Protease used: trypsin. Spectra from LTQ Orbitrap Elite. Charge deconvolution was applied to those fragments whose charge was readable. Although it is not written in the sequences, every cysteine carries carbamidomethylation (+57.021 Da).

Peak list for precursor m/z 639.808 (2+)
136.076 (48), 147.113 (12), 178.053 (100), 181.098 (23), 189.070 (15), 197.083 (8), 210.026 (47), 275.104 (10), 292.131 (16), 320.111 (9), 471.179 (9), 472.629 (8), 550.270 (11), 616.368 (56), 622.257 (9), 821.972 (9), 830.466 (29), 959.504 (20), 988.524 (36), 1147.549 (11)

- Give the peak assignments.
  y6 = 616.368, y8 = 830.466, y9 = 959.504, b2 = 189.070, y1 = 147.113, b3 = 320.111

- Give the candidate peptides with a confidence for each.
  MGMEDVPLATSK [0.99]

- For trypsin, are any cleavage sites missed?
  It has none.

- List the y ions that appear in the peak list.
  y1, y6, y8 and y9.

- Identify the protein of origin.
  Spermatogenesis-associated serine-rich protein 2 (SPATS2, Q86XZ4), residues 221 to 232.

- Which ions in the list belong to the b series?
  b2 and b3.